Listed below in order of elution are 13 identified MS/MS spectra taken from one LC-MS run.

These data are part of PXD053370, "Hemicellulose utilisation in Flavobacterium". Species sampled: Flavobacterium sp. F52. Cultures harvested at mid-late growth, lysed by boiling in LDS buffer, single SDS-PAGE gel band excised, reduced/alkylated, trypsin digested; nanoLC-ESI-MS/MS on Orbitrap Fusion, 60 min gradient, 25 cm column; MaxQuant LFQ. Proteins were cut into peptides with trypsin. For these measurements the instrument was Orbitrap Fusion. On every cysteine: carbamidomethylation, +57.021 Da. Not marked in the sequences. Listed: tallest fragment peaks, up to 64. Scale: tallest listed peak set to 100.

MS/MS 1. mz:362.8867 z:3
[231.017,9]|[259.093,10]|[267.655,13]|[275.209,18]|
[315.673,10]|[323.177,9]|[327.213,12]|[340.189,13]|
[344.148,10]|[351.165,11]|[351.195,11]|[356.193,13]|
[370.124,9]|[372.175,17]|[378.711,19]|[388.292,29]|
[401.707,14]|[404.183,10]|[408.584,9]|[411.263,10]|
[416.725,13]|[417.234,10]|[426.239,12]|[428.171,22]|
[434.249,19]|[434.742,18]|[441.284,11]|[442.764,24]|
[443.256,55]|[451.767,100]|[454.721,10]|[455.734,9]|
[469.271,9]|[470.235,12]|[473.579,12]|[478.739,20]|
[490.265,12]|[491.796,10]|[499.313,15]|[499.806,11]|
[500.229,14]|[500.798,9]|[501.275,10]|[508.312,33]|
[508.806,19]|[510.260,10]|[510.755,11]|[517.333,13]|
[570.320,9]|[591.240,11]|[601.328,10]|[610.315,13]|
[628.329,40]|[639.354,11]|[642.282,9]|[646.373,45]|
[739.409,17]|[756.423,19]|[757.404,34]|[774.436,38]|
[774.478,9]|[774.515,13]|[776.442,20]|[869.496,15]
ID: AIKQEEIKK
Match confidence: firm
Calculated monoisotopic mass: 1085.6445 Da | Matched intensity: 46% | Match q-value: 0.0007
Fragment assignments: 275.209 = y2, 388.292 = y3, 517.333 = y4, 646.373 = y5, 774.436 = y6, 451.767 = y7^2, 508.312 = y8^2, 441.284 = b4, 570.320 = b5, 756.423 = y6-H2O, 757.404 = y6-NH3, 378.711 = y6-H2O^2, 442.764 = y7-H2O^2, 443.256 = y7-NH3^2, 499.313 = y8-H2O^2, 499.806 = y8-NH3^2, 259.093 = int EE, 372.175 = int EEI

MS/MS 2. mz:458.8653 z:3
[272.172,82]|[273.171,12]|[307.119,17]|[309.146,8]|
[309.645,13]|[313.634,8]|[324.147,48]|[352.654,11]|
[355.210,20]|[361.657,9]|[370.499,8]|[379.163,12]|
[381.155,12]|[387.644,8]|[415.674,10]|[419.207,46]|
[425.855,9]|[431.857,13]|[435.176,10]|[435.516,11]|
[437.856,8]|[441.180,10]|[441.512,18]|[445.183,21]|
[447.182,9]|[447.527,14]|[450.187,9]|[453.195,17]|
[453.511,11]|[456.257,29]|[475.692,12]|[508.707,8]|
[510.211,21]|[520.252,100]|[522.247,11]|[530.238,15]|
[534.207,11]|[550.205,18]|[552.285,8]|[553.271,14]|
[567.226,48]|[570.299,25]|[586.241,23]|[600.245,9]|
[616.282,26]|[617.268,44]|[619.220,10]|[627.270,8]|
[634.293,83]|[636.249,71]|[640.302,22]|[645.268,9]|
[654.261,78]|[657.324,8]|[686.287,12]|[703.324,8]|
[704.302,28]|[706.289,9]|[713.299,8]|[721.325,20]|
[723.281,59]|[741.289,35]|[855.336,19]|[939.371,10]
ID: WHGEGSSNTM[Oxidation]PR
Match confidence: firm
Calculated monoisotopic mass: 1373.5782 Da | Matched intensity: 68% | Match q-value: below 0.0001
Fragment assignments: 272.172 = y2, 419.207 = y3, 520.252 = y4, 634.293 = y5, 721.325 = y6, 324.147 = b2, 510.211 = b4, 567.226 = b5, 654.261 = b6, 741.289 = b7, 855.336 = b8, 355.210 = y3-CH4SO, 456.257 = y4-CH4SO, 570.299 = y5-CH4SO, 616.282 = y5-H2O, 617.268 = y5-NH3, 703.324 = y6-H2O, 704.302 = y6-NH3, 352.654 = y6-NH3^2, 586.241 = y11-NH3^2, 636.249 = b6-H2O, 723.281 = b7-H2O, 939.371 = b9-NH3, 713.299 = a7, 453.195 = precursor-NH3^3

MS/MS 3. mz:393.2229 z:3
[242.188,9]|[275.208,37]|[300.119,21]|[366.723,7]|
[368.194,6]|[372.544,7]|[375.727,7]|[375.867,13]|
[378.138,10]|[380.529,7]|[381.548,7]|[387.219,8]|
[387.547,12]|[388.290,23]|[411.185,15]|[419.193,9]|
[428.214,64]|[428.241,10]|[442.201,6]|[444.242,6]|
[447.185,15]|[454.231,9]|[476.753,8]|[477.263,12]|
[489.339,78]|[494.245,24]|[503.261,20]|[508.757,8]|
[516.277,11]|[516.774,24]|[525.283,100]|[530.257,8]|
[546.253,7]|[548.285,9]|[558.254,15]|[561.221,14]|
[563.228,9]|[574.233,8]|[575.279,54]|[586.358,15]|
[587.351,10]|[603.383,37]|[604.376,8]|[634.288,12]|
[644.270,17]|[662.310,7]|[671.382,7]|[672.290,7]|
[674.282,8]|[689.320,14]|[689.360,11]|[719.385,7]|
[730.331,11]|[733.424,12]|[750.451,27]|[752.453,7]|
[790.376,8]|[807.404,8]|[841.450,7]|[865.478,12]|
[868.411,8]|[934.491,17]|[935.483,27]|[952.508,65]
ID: KPSDFNTLKK
Match confidence: firm
Calculated monoisotopic mass: 1176.6503 Da | Matched intensity: 69% | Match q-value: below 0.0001
Fragment assignments: 275.208 = y2, 388.290 = y3, 489.339 = y4, 603.383 = y5, 750.451 = y6, 375.727 = y6^2, 865.478 = y7, 952.508 = y8, 476.753 = y8^2, 525.283 = y9^2, 428.214 = b4, 575.279 = b5, 689.320 = b6, 790.376 = b7, 516.277 = b9^2, 586.358 = y5-NH3, 733.424 = y6-NH3, 366.723 = y6-H2O^2, 934.491 = y8-H2O, 935.483 = y8-NH3, 516.774 = y9-NH3^2, 411.185 = b4-NH3, 558.254 = b5-NH3, 672.290 = b6-NH3, 387.219 = precursor-H2O^3, 387.547 = precursor-NH3^3, 242.188 = int LK, 300.119 = int PSD, 447.185 = int PSDF

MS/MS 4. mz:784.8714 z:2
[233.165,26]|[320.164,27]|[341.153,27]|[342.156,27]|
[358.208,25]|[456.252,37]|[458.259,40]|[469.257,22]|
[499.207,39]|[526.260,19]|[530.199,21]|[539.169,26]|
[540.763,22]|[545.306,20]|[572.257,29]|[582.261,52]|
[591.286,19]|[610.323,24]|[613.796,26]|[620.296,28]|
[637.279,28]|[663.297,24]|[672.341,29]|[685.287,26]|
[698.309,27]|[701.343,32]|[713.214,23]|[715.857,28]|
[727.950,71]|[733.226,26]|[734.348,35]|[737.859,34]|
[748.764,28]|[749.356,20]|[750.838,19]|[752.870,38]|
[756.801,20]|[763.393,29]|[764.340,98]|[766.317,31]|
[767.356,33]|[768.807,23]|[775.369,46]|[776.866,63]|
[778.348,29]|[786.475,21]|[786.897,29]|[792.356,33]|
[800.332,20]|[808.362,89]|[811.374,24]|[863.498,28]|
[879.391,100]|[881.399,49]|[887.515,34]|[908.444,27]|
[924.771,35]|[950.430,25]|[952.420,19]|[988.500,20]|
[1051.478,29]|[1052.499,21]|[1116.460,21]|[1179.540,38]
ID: LFEQTAAEM[Oxidation]QTQR
Match confidence: good
Calculated monoisotopic mass: 1567.7301 Da | Matched intensity: 18% | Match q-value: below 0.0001
Fragment assignments: 808.362 = y6, 879.391 = y7, 950.430 = y8, 1051.478 = y9, 1179.540 = y10, 672.341 = b6-H2O, 233.165 = a2, 752.870 = precursor-CH4SO^2

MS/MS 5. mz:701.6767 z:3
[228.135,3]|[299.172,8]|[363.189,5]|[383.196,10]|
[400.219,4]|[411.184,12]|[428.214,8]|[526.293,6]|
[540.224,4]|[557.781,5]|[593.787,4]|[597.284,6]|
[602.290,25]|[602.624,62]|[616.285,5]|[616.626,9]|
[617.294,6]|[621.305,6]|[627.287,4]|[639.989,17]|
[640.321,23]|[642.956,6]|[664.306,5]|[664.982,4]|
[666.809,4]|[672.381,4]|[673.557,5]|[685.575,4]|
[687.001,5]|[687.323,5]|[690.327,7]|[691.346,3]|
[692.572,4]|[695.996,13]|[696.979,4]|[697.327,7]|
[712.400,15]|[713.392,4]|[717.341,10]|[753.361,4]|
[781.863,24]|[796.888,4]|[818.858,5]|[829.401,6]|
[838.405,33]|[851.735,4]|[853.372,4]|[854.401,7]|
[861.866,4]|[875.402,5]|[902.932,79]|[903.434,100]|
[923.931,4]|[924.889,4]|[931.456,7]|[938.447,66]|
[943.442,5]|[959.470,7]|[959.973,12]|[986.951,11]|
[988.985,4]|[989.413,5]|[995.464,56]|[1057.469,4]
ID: INAEIETFKTETESFSEK
Match confidence: firm
Calculated monoisotopic mass: 2102.0055 Da | Matched intensity: 59% | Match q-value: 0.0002
Fragment assignments: 363.189 = y3, 597.284 = y5, 1057.469 = y9, 666.809 = y11^2, 717.341 = y12^2, 781.863 = y13^2, 838.405 = y14^2, 902.932 = y15^2, 602.290 = y15^3, 938.447 = y16^2, 995.464 = y17^2, 228.135 = b2, 299.172 = b3, 428.214 = b4, 829.401 = y14-H2O^2, 986.951 = y17-NH3^2, 411.184 = b4-NH3, 400.219 = a4, 695.996 = precursor-NH3^3, 903.434 = y15^2+i

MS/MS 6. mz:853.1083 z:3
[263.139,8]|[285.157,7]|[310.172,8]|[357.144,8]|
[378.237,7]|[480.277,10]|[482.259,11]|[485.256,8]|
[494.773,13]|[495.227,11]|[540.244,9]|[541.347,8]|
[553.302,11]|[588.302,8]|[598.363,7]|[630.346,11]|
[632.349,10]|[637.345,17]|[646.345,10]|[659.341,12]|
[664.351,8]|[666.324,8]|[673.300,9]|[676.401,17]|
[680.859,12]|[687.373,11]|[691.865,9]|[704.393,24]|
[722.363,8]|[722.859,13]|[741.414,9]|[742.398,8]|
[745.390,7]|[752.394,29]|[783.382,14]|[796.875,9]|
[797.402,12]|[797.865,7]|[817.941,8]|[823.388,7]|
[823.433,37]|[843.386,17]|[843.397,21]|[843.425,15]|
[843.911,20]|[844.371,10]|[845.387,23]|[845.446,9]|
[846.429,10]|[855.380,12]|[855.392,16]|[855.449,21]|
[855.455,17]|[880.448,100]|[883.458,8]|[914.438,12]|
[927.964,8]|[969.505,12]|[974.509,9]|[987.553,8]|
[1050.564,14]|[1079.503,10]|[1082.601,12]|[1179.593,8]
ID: YVLSQITTVGQTSEGLGAAQATAYK
Match confidence: good
Calculated monoisotopic mass: 2556.3071 Da | Matched intensity: 34% | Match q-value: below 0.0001
Fragment assignments: 310.172 = y2, 482.259 = y4, 553.302 = y5, 752.394 = y7, 823.433 = y8, 880.448 = y9, 1050.564 = y11, 1179.593 = y12, 263.139 = b2, 704.393 = b6, 687.373 = b6-NH3, 987.553 = b9-H2O, 676.401 = a6, 285.157 = int VGQ

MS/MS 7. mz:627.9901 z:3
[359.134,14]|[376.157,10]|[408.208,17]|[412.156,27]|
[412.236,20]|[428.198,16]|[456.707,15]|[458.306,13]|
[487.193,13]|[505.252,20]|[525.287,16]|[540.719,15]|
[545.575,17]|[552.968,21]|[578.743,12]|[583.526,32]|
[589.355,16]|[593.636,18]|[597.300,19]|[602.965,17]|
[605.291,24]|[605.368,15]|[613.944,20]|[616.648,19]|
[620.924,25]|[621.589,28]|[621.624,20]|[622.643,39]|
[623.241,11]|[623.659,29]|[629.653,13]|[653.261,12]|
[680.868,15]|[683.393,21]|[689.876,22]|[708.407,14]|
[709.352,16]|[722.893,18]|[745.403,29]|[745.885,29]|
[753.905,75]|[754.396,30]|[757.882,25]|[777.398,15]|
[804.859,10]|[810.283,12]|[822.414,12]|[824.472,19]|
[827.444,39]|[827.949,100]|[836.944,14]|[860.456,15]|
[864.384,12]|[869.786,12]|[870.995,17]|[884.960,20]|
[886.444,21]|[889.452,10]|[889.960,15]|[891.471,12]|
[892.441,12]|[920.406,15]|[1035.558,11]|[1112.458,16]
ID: NNFQFSHLAFAFPITK
Match confidence: good
Calculated monoisotopic mass: 1880.9574 Da | Matched intensity: 20% | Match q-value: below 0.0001
Fragment assignments: 458.306 = y4, 605.368 = y5, 412.236 = y7^2, 689.876 = y12^2, 753.905 = y13^2, 827.444 = y14^2, 376.157 = b3, 680.868 = y12-H2O^2, 745.403 = y13-NH3^2, 359.134 = b3-NH3, 487.193 = b4-NH3

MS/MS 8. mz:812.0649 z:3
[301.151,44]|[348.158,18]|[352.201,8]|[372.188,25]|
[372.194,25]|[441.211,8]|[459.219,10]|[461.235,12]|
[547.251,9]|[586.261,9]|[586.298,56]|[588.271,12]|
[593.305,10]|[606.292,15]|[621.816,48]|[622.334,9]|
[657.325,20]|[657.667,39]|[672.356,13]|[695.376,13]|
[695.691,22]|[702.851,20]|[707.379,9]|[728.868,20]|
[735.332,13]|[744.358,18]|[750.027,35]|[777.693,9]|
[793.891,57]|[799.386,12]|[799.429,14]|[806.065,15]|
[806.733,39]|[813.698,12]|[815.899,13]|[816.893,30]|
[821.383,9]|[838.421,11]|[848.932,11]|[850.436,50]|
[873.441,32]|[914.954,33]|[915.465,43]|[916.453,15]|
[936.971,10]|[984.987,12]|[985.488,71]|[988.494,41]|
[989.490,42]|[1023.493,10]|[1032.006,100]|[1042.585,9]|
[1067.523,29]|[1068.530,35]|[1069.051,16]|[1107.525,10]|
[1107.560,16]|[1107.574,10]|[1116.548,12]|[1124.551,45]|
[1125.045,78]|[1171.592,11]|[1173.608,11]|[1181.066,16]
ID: SVNASFELMNVAPMNHLIDFGK
Match confidence: good
Calculated monoisotopic mass: 2433.1821 Da | Matched intensity: 47% | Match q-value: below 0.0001
Fragment assignments: 1171.592 = y10, 586.298 = y10^2, 621.816 = y11^2, 793.891 = y14^2, 850.436 = y15^2, 914.954 = y16^2, 988.494 = y17^2, 1032.006 = y18^2, 1067.523 = y19^2, 1124.551 = y20^2, 301.151 = b3, 372.188 = b4, 459.219 = b5, 606.292 = b6, 735.332 = b7, 984.987 = b18^2, 1023.493 = y18-NH3^2, 441.211 = b5-H2O, 588.271 = b6-H2O, 1107.525 = b20-NH3^2, 806.065 = precursor-H2O^3, 1125.045 = y20^2+i

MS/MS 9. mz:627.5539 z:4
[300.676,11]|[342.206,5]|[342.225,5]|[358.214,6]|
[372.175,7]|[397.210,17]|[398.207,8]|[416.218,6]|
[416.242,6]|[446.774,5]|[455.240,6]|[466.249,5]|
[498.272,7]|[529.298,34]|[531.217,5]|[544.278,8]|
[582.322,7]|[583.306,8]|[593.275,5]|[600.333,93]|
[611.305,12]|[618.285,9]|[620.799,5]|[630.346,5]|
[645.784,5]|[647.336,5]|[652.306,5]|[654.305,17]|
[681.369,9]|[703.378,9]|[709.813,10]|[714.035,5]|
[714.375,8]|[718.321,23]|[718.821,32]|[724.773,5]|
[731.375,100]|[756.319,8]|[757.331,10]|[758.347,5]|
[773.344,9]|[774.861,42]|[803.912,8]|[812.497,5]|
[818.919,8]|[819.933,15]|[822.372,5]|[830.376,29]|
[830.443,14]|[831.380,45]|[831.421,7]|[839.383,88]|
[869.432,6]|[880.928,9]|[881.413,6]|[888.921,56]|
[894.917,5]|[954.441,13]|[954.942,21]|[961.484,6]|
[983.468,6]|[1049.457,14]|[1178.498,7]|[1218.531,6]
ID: DKATLAMVELEKEFENDFYSK
Match confidence: firm
Calculated monoisotopic mass: 2506.1938 Da | Matched intensity: 68% | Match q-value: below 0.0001
Fragment assignments: 397.210 = y3, 544.278 = y4, 773.344 = y6, 1049.457 = y8, 1178.498 = y9, 718.321 = y11^2, 774.861 = y12^2, 839.383 = y13^2, 888.921 = y14^2, 954.441 = y15^2, 416.218 = b4, 529.298 = b5, 600.333 = b6, 731.375 = b7, 830.443 = b8, 756.319 = y6-NH3, 709.813 = y11-NH3^2, 830.376 = y13-H2O^2, 398.207 = b4-H2O, 582.322 = b6-H2O, 583.306 = b6-NH3, 703.378 = a7, 372.175 = int ELE, 718.821 = y11^2+i, 954.942 = y15^2+i

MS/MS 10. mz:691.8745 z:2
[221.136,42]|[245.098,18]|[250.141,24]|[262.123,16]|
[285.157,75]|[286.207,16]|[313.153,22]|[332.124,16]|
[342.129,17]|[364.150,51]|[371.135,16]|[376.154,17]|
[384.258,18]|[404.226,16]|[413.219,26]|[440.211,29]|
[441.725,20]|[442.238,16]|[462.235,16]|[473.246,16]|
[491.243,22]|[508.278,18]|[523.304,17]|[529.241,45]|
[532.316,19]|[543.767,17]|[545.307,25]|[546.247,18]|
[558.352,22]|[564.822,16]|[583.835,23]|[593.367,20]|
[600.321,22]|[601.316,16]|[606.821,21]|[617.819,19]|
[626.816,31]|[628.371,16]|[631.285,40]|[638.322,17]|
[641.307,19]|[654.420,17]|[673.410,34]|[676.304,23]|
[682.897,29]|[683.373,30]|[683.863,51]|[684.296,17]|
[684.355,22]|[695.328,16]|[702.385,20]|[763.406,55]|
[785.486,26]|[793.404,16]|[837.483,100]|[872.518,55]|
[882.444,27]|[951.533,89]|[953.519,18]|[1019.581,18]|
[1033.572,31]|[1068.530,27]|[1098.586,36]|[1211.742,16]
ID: LGNFNFPFSVLK
Match confidence: good
Calculated monoisotopic mass: 1381.7394 Da | Matched intensity: 27% | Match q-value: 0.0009
Fragment assignments: 593.367 = y5, 837.483 = y7, 951.533 = y8, 1098.586 = y9, 606.821 = y10^2, 285.157 = b3, 626.816 = y11-NH3^2, 529.241 = b5-NH3, 676.304 = b6-NH3, 683.373 = precursor-NH3^2

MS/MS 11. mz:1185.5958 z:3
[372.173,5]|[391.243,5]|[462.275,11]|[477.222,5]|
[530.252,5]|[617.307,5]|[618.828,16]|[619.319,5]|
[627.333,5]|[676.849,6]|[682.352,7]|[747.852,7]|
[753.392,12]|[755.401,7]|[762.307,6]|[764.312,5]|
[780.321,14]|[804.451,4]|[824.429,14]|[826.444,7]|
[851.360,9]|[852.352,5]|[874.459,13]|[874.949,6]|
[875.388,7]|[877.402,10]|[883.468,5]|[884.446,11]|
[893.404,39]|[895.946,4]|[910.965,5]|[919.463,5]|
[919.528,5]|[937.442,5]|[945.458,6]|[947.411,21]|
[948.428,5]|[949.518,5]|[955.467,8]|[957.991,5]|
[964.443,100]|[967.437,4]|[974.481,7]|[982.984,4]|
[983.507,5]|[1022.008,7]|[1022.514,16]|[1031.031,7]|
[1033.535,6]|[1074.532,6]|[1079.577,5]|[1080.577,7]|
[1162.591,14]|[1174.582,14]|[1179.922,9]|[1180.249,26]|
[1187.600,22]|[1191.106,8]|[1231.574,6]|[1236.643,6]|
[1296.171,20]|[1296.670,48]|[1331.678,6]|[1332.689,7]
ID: EEIMNYLAPLGPVYQAGTLSGNPLAMAAGYAMLK
Match confidence: good
Calculated monoisotopic mass: 3553.7659 Da | Matched intensity: 66% | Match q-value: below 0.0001
Fragment assignments: 391.243 = y3, 462.275 = y4, 682.352 = y6, 753.392 = y7, 824.429 = y8, 955.467 = y9, 1236.643 = y12, 618.828 = y12^2, 883.468 = y18^2, 982.984 = y20^2, 1162.591 = y23^2, 1191.106 = y24^2, 1296.171 = y26^2, 1331.678 = y27^2, 372.173 = b3, 780.321 = b6, 893.404 = b7, 964.443 = b8, 1174.582 = b10, 874.459 = y18-H2O^2, 874.949 = y18-NH3^2, 974.481 = y20-NH3^2, 762.307 = b6-H2O, 875.388 = b7-H2O, 947.411 = b8-NH3, 1179.922 = precursor-NH3^3, 1180.249 = precursor-NH3^3+i, 1296.670 = y26^2+i

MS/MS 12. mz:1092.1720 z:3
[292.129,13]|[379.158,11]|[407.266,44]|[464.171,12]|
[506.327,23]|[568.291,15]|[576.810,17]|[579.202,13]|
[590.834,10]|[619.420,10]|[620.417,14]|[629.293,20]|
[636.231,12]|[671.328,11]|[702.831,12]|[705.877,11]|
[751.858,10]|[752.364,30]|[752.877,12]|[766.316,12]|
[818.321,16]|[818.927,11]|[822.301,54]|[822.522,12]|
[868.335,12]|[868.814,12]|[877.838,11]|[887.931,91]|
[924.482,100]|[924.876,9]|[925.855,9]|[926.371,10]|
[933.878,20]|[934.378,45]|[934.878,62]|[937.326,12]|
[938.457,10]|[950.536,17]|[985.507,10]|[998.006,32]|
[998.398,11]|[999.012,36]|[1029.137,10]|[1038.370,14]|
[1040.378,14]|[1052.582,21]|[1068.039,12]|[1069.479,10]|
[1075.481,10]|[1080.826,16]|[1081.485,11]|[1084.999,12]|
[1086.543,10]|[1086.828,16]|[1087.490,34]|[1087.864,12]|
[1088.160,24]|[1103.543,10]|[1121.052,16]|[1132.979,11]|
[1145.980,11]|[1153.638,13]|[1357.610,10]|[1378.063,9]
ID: GDYQNGWDTDQFPNNIQETTEAMLVFLK
Match confidence: good
Calculated monoisotopic mass: 3273.4925 Da | Matched intensity: 23% | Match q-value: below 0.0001 | From protein: Xylose isomerase (xylA, A0A444VT62) | Residues: 305-332
Fragment assignments: 407.266 = y3, 506.327 = y4, 619.420 = y5, 950.536 = y8, 576.810 = y10^2, 818.927 = y14^2, 924.482 = y16^2, 998.006 = y17^2, 464.171 = b4, 568.291 = y10-NH3^2

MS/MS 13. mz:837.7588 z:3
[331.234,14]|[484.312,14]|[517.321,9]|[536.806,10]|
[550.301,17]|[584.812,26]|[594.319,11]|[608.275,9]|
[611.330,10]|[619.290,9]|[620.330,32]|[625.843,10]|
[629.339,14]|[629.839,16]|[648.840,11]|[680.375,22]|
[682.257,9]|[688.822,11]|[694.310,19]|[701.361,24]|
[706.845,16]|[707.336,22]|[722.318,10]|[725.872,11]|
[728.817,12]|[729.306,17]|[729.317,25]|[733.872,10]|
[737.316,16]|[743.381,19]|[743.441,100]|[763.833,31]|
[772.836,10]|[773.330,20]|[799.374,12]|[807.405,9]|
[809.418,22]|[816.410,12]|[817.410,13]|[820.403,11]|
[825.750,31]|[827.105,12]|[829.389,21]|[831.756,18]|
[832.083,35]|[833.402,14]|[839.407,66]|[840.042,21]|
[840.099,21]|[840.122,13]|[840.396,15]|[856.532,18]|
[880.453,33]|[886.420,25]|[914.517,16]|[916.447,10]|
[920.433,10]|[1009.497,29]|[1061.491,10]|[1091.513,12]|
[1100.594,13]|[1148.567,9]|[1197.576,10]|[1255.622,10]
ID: LKLETSLEGQSAGSTEAEYWIAK
Match confidence: firm
Calculated monoisotopic mass: 2510.2540 Da | Matched intensity: 38% | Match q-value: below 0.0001
Fragment assignments: 331.234 = y3, 680.375 = y5, 809.418 = y6, 880.453 = y7, 1009.497 = y8, 1197.576 = y10, 706.845 = y13^2, 799.374 = y15^2, 920.433 = y17^2, 484.312 = b4, 914.517 = b8, 550.301 = b10^2, 629.339 = b12^2, 701.361 = b14^2, 816.410 = b16^2, 916.447 = b18^2, 619.290 = y11-NH3^2, 584.812 = b11-H2O^2, 620.330 = b12-H2O^2, 648.840 = b13-H2O^2, 743.381 = b15-NH3^2, 807.405 = b16-H2O^2, 831.756 = precursor-H2O^3, 832.083 = precursor-NH3^3, 629.839 = b12^2+i